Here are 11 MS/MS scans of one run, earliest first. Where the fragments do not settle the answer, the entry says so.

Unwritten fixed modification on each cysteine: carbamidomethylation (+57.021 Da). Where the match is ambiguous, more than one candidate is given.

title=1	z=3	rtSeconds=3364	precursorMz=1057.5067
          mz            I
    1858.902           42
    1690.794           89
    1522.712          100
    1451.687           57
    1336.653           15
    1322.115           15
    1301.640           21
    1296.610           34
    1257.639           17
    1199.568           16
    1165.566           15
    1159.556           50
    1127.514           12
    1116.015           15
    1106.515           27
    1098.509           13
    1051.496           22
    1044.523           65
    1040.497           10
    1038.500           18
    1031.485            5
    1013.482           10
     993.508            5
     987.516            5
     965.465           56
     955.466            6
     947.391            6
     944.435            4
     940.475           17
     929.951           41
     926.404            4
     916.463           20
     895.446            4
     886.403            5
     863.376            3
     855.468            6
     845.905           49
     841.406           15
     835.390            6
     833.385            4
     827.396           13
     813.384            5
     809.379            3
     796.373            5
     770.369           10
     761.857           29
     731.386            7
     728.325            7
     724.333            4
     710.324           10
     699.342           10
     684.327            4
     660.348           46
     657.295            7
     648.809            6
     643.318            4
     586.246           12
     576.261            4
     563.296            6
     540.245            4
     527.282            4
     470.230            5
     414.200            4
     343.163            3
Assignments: 563.296 y4 | 660.348 y5 | 731.386 y6 | 916.463 y8 | 987.516 y9 | 1044.523 y10 | 1159.556 y11 | 1296.610 y12 | 648.809 y12++ | 1522.712 y14 | 761.857 y14++ | 1690.794 y16 | 845.905 y16++ | 1858.902 y18 | 929.951 y18++ | 965.465 y19++ | 1051.496 y21++ | 1322.115 y27++ | 527.282 b6 | 699.342 b8 | 770.369 b9 | 841.406 b10 | 940.475 b11 | 1127.514 b25++ | 643.318 y5-NH3 | 1106.515 y22-H2O++ | 343.163 int(PSAS) | 414.200 int(PSASA)
Interpretation: IPSASAGDAAVQGDAPAPAPEHDGAANAPPQYR selected as M+1 (prob. 98%)
Formula: C135H205N41O48
Neutral mass: 3169.498 Da (M+1 peak)

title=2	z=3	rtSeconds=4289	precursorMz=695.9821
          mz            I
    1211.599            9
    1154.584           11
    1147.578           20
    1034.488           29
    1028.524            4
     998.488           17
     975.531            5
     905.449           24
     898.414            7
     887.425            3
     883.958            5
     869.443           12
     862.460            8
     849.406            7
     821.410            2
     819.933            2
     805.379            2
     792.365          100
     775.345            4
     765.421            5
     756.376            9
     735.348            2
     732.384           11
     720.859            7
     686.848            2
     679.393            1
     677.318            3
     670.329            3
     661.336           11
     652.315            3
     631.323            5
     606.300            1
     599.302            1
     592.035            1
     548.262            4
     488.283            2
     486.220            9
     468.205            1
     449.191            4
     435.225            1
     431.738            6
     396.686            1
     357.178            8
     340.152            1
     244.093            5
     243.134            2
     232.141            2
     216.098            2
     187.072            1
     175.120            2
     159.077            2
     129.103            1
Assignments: 175.120 y1 | 232.141 y2 | 449.191 y4 | 548.262 y5 | 732.384 y7 | 869.443 y8 | 435.225 y8++ | 998.488 y9 | 1211.599 y11 | 606.300 y11++ | 670.329 y12++ | 720.859 y13++ | 756.376 y14++ | 849.406 y16++ | 187.072 b2 | 898.414 y17-NH3++ | 159.077 a2
Interpretation: DASN(deam)GEATQNVEHALVGCGR (prob. 90%)
Formula: C82H132N28O34S
Source protein: Regulator of chromosome condensation RCC1 (TGRH88_025140, A0A7J6KAV6)
Residues: 624-643
Organism: Toxoplasma gondii
Neutral mass: 2084.924 Da

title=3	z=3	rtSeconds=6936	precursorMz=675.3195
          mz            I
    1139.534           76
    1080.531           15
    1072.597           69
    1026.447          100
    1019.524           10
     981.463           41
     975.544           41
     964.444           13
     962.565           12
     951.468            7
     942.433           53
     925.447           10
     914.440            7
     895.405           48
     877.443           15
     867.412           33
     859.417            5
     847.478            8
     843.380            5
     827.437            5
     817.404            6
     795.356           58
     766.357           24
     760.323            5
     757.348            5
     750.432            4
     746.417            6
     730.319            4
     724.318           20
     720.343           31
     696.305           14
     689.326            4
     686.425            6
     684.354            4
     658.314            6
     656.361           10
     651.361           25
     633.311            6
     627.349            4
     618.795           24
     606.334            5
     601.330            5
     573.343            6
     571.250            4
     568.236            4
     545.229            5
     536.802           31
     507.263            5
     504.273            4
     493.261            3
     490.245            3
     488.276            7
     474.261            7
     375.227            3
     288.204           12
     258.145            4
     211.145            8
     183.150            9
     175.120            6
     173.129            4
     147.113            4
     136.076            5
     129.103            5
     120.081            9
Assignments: 147.113 y1 | 375.227 y3 | 504.273 y4 | 633.311 y5 | 720.343 y6 | 867.412 y7 | 981.463 y8 | 1080.531 y9 | 493.261 b5 | 724.318 b7 | 795.356 b8 | 942.433 b9 | 129.103 y1-H2O | 258.145 y2-H2O | 964.444 y8-NH3 | 914.440 a9 | 120.081 immonium F
Interpretation: VQGHACAAFVNFSEEVEK selected as M+2 (prob. 99%)
Formula: C88H132N24O29S
Source protein: HEAT repeat-containing protein (BN1205_026320, B6KJ39)
Residues: 545-562
Organism: Toxoplasma gondii
Neutral mass: 2022.937 Da (M+2 peak)

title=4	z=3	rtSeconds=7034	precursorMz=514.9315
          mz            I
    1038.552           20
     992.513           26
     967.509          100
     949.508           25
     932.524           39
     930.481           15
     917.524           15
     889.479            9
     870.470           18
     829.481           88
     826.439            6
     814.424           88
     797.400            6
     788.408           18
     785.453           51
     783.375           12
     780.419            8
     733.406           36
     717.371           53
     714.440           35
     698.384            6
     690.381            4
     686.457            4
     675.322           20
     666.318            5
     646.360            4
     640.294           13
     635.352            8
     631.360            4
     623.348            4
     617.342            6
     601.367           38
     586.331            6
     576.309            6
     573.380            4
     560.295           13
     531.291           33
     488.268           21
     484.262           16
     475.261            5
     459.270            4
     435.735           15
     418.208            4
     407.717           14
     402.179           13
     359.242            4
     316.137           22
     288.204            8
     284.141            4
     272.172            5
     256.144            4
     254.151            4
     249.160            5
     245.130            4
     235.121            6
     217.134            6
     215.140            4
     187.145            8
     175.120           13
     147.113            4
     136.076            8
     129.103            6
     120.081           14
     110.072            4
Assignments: 175.120 y1 | 245.130 y3++ | 560.295 y4 | 675.322 y5 | 788.408 y6 | 640.294 b6 | 110.072 immonium H
Interpretation: THVACAIIDAWQR selected as M+2 (prob. 70%)
Neutral mass: 1541.773 Da (M+2 peak)

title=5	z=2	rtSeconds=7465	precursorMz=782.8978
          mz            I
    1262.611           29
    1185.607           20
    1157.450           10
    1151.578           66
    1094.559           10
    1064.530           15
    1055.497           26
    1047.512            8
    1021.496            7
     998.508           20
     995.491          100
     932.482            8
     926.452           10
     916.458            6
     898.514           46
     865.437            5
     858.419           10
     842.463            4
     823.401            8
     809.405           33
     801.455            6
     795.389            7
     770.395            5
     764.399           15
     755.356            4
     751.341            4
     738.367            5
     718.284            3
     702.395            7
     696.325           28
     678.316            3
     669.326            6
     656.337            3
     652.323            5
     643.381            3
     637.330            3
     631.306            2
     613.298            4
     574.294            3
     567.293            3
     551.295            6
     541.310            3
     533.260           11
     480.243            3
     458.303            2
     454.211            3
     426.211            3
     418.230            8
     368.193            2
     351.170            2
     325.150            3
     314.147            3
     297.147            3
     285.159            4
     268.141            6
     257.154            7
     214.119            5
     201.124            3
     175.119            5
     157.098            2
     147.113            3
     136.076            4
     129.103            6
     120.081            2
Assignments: 147.113 y1 | 418.230 y4 | 533.260 y5 | 696.325 y6 | 809.405 y7 | 995.491 y8 | 1094.559 y9 | 1151.578 y10 | 157.098 b2 | 214.119 b3 | 285.159 b4 | 201.124 y2-NH3 | 678.316 y6-H2O | 567.293 y10-H2O++ | 1262.611 y11-NH3 | 551.295 b7-H2O | 738.367 b8-NH3 | 129.103 a2 | 314.147 int(GAQG) | 136.076 immonium Y
Interpretation: GVGAQGVWLYDEAAK selected as M+1 (prob. 99%)
Formula: C71H106N18O22
Source protein: AMP-activated protein kinase subunit, putative (BN1205_091690, V4ZG55)
Residues: 274-288
Organism: Toxoplasma gondii
Neutral mass: 1563.781 Da (M+1 peak)

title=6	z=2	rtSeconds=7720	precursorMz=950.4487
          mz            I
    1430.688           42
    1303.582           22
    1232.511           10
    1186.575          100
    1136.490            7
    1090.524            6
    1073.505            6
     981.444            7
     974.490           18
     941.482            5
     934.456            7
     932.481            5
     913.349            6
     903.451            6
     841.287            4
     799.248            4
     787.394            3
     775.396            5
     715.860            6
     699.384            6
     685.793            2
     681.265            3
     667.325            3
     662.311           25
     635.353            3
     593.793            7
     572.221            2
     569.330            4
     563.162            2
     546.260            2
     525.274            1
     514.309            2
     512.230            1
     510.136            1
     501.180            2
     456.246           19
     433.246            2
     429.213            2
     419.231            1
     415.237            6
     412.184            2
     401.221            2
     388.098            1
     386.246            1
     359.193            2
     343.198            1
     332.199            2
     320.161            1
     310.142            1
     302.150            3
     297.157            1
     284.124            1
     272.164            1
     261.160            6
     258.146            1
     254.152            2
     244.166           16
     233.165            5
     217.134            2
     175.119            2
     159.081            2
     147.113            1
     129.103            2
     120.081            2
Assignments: 147.113 y1 | 244.166 y2 | 359.193 y3 | 456.246 y4 | 569.330 y5 | 1136.490 y10 | 261.160 b2 | 332.199 b3 | 433.246 b4 | 129.103 y1-H2O | 415.237 b4-H2O | 233.165 a2 | 120.081 immonium F
Interpretation: LFATVACSDM(ox)SMIPDPK selected as M+1 (prob. 85%) / LFATVACSDMSM(ox)IPDPK selected as M+1 (prob. 15%)
Same sequence; the site is what is uncertain.
Formula: C81H131N19O27S3
Source protein: Lengsin (BN1205_020740, B6KDM7)
Residues: 164-180
Organism: Toxoplasma gondii
Neutral mass: 1898.883 Da (M+1 peak)

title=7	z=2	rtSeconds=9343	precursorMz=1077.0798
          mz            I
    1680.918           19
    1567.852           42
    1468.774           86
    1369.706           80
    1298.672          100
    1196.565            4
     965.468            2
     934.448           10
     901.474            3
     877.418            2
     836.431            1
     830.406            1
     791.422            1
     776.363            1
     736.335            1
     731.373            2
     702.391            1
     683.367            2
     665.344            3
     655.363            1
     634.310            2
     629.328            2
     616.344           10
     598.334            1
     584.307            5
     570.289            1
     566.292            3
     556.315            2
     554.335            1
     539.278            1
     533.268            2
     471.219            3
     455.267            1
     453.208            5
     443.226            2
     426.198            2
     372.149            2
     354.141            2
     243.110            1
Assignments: 616.344 y5 | 731.373 y6 | 901.474 y8 | 1298.672 y12 | 1369.706 y13 | 1468.774 y14 | 1567.852 y15 | 1680.918 y16 | 372.149 b4 | 471.219 b5 | 584.307 b6 | 683.367 b7 | 598.334 y5-H2O | 354.141 b4-H2O | 453.208 b5-H2O | 566.292 b6-H2O | 443.226 a5 | 243.110 int(GGQ)
Interpretation: EGGQVLVVAPSNVAVDQLAER selected as M+2 (prob. 90%)
Formula: C92H155N27O32
Neutral mass: 2152.145 Da (M+2 peak)

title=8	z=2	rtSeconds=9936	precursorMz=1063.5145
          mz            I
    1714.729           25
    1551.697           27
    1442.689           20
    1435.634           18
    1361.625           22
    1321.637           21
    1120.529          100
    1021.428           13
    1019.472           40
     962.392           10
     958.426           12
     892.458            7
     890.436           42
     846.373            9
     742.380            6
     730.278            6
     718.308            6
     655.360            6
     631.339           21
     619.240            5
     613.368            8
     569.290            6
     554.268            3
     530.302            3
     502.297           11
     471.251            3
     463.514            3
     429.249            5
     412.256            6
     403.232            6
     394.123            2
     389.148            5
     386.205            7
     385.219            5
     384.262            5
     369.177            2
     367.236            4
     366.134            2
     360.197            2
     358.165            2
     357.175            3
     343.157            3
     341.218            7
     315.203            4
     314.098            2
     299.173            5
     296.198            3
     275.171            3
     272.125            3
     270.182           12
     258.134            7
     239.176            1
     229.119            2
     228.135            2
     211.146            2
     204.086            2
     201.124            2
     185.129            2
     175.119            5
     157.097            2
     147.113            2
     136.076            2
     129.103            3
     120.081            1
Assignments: 147.113 y1 | 275.171 y2 | 403.232 y3 | 502.297 y4 | 631.339 y5 | 890.436 y7 | 1019.472 y8 | 1120.529 y9 | 157.097 b2 | 270.182 b3 | 341.218 b4 | 412.256 b5 | 385.219 y3-H2O | 386.205 y3-NH3 | 742.380 y6-NH3 | 129.103 a2 | 384.262 a5 | 185.129 int(LA) | 201.124 int(TV) | 228.135 int(VQ) | 229.119 int(EV) | 357.175 int(QEV) | 389.148 int(EMQ) | 394.123 int(YDD) | 136.076 immonium Y
Interpretation: GVLAAYDDTVTEMQEVQQK selected as M+1 (prob. 99%)
Formula: C90H145N23O34S
Neutral mass: 2125.014 Da (M+1 peak)

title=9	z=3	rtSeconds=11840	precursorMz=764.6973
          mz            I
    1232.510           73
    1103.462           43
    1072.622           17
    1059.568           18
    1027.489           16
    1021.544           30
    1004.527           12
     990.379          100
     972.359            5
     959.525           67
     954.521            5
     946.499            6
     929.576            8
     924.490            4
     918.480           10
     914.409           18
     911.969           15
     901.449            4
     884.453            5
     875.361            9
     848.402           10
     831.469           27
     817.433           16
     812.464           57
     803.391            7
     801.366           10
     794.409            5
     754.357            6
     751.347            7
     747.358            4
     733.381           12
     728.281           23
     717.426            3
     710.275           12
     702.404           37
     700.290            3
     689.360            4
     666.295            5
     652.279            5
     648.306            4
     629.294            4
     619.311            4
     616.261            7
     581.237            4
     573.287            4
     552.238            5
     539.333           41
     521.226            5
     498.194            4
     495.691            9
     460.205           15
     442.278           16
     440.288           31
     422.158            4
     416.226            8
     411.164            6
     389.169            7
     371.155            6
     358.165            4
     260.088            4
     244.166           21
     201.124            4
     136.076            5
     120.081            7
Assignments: 244.166 y2 | 440.288 y4 | 831.469 y7 | 416.226 y7++ | 1059.568 y9 | 411.164 b4 | 498.194 b5 | 728.281 b7 | 875.361 b8 | 990.379 b9 | 495.691 b9++ | 1103.462 b10 | 552.238 b10++ | 1232.510 b11 | 666.295 b12++ | 581.237 b6-H2O | 710.275 b7-H2O | 972.359 b9-H2O | 700.290 a7 | 422.158 int(EEY) | 521.226 int(VEEY) | 120.081 immonium F | 136.076 immonium Y
Interpretation: SDAHSTEFDLEVEEYVPVPK selected as M+1 (prob. 99%)
Formula: C102H151N23O37
Source protein: RuvB-like helicase (BN1205_070360, B6KS88)
Residues: 243-262
Organism: Toxoplasma gondii
Neutral mass: 2291.070 Da (M+1 peak)

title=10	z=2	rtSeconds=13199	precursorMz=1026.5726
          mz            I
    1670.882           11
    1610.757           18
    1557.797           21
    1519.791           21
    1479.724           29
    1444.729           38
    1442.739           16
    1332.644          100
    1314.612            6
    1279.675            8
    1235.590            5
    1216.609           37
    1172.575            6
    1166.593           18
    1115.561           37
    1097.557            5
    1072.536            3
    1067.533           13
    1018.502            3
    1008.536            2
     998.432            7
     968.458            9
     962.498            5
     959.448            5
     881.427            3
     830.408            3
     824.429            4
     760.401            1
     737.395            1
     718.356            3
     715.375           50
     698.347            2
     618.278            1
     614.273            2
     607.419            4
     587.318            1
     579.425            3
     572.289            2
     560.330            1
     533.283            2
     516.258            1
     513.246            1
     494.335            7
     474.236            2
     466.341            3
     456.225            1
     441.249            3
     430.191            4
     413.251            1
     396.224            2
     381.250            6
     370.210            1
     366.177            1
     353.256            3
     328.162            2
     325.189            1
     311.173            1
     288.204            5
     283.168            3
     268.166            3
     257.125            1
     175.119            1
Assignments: 175.119 y1 | 288.204 y2 | 737.395 y6 | 824.429 y7 | 1018.502 y9 | 1115.561 y10 | 1216.609 y11 | 1444.729 y13 | 1557.797 y14 | 1670.882 y15 | 268.166 b3 | 381.250 b4 | 494.335 b5 | 607.419 b6 | 1097.557 y10-H2O | 1314.612 y12-NH3 | 353.256 a4 | 466.341 a5 | 579.425 a6
Interpretation: LPGLLIIDTPGHSSFTNLR selected as M+1 (prob. 99%)
Formula: C93H151N25O27
Source protein: Eukaryotic translation initiation factor 5B (BN1205_031600, B9QNC2)
Residues: 606-624
Organism: Toxoplasma gondii
Neutral mass: 2051.131 Da (M+1 peak)

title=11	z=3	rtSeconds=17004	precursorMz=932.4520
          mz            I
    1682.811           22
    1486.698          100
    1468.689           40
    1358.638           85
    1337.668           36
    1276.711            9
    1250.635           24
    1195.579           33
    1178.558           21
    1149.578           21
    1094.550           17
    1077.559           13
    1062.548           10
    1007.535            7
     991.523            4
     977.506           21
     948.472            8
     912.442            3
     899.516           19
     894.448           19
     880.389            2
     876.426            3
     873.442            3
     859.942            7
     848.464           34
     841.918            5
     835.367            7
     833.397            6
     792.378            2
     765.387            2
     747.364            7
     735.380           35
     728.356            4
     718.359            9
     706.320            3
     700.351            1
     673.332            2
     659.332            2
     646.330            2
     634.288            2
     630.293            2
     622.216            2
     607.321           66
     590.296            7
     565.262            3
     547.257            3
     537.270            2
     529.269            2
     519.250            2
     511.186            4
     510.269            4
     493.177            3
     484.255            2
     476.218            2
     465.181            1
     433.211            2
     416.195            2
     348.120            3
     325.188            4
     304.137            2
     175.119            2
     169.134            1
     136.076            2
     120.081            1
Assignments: 175.119 y1 | 510.269 y4 | 607.321 y5 | 735.380 y6 | 848.464 y7 | 977.506 y8 | 1195.579 y9 | 1358.638 y10 | 1486.698 y11 | 1682.811 y13 | 841.918 y13++ | 565.262 b6 | 912.442 b9 | 590.296 y5-NH3 | 718.359 y6-NH3 | 1178.558 y9-NH3 | 1468.689 y11-H2O | 833.397 y13-NH3++ | 547.257 b6-H2O | 634.288 b7-H2O | 747.364 b8-H2O | 537.270 a6 | 325.188 int(PVQ) | 348.120 int(W(diox)E) | 433.211 int(PSTF) | 511.186 int(YW(diox)E) | 706.320 int(PVQYW(diox)) | 835.367 int(PVQYW(diox)E) | 120.081 immonium F | 136.076 immonium Y
Interpretation: ASYSGVSLFSNPVQYW(diox)EIQPSTFR (prob. 90%)
Formula: C128H183N31O40
Source protein: Decorin (DCN, P07585)
Residues: 322-345
Organism: Homo sapiens
Neutral mass: 2794.334 Da

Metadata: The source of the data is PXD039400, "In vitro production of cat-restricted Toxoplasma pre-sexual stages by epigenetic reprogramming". Organisms in this study: Homo sapiens and Toxoplasma gondii RH. Protein cleavage by trypsin. Recorded on Q Exactive HF.